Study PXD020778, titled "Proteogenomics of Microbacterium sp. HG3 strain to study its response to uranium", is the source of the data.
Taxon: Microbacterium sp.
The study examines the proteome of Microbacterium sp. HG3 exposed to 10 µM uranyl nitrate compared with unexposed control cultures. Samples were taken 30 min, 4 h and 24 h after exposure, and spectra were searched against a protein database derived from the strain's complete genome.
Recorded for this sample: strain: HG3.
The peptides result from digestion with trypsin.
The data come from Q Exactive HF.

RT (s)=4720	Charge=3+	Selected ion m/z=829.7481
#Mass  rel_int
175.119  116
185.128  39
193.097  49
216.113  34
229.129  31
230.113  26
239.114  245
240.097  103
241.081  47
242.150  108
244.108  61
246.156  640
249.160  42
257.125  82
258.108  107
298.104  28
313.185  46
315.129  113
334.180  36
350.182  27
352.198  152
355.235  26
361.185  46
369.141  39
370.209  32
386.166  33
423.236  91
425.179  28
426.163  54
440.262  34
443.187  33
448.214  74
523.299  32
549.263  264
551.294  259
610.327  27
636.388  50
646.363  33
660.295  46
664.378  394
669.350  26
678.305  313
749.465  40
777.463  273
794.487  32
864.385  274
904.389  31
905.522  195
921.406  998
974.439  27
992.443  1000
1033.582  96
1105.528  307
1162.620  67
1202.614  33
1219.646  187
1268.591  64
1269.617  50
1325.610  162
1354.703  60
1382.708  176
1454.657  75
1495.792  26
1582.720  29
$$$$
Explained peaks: y1 +R 175.119; y2 +A 246.156; y3 +D 361.185; y4 +S 448.214; y5 +T 549.263; y6 +E 678.305; y7 +W 864.385; y8 +G 921.406; y9 +A 992.443; y10 +I 1105.528; y11 +Y 1268.591; y12 +G 1325.610; y13 +E 1454.657; y14 +Q 1582.720; b2 +TH 239.114; b3 +I 352.198; b4 +A 423.236; b5 +Q 551.294; b6 +I 664.378; b7 +L 777.463; b8 +Q 905.522; b9 +Q 1033.582; b10 +E 1162.620; b11 +G 1219.646; b11(2+) 610.327; b12 +Y 1382.708; b13 +I 1495.792; y2-NH3 229.129; y6-H2O 660.295; y8-NH3 904.389; y9-H2O 974.439; b6-H2O 646.363; b11-NH3 1202.614; a5 523.299; a6 636.388; a7 749.465; IA internal 185.128; GW-CO internal 216.113; QE-CO internal 230.113; QE-H2O internal 240.097; QI internal 242.150; GW internal 244.108; QQ internal 257.125; QE internal 258.108; IAQ internal 313.185; QEG internal 315.129; QIL internal 355.235; LQQ internal 370.209; QQE internal 386.166; QQEG internal 443.187
Best hit: THIAQILQQEGYIAGWETSDAR
ID confidence: 99%
Modifications: none | Chemical formula: C109H167N31O36 | Error: +1.4 ppm | Backbone bonds with an ion: 20 of 21 | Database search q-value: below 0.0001 | Protein match: Small ribosomal subunit protein uS8 (rpsH, A0A4Y4B6G3) | Position in protein: 34-55 | Observed mass: 2486.222 Da